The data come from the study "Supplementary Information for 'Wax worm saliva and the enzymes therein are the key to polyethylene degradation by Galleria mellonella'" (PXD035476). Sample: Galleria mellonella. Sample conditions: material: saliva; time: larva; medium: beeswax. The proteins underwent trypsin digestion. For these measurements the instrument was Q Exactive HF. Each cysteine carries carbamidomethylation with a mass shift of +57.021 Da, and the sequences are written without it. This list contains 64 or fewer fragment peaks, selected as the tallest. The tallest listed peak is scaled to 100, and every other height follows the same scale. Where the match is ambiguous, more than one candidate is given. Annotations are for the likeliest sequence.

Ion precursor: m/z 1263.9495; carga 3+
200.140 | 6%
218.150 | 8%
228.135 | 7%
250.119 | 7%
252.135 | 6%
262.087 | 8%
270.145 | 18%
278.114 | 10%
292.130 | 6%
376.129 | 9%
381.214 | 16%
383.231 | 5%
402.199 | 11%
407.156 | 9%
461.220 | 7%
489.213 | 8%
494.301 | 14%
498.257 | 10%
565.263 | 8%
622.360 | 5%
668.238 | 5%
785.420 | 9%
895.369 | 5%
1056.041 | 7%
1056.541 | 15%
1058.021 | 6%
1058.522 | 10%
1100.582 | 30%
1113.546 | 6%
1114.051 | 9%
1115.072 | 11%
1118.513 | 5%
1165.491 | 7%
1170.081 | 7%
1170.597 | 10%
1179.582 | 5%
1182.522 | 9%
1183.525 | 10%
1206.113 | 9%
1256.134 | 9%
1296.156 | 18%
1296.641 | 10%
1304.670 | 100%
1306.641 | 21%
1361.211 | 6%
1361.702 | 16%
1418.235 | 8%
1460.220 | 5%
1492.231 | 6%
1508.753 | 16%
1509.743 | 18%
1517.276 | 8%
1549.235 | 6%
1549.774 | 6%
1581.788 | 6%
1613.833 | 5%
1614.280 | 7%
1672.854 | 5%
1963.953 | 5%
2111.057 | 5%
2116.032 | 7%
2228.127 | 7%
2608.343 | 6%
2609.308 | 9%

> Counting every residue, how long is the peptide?
32 residues.

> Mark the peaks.
y2 +AK 218.150
y3 +Y 381.214
y4 +L 494.301
y5 +Q 622.360
y6 +Y 785.420
y9 +PAF 1100.582
y14 1672.854
y16 +YQ 1963.953
y17 +F 2111.057
y17(2+) 1056.041
y18(2+) +D 1113.546
y19(2+) +L 1170.081
y21(2+) +TA 1256.134
y22 +P 2608.343
y22(2+) 1304.670
y23(2+) +I 1361.211
y24(2+) +N 1418.235
b4 402.199
b5 +Y 565.263
b10 1182.522
y2-18 200.140
y22-17(2+) 1296.156
b3-18 270.145
b10-64 1118.513
b10-17 1165.491
IN internal 228.135
NY-28 internal 250.119
NM(+15.99) internal 262.087
NY internal 278.114
YQ internal 292.130
NM(+15.99)N internal 376.129
IPTA internal 383.231
NYE internal 407.156
NM(+15.99)NI internal 489.213
PTALD internal 498.257
y17(2+) iso1 1056.541
y18(2+) iso1 1114.051
b10 iso1 1183.525
y23(2+) iso1 1361.702

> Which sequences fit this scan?
SSINYENM(+15.99)NIPTALDFYQTSLRDPAFYQLYAK (99%)

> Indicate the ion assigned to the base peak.
You are looking at y22(2+) at m/z 1304.670, which corresponds to the last 22 residues (PTALDFYQTSLRDPAFYQLYAK), charge 2+.

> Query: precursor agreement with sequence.
The computed m/z is 1263.9417; the error is therefore +6.2 ppm.

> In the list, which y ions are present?
y2, y3, y4, y5, y6, y9, y14, y16, y17, y18, y19, y21, y22, y23 and y24.

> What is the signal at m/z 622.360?
The signal at m/z 622.360 corresponds to y5, namely the last 5 residues (QLYAK), charge 1+.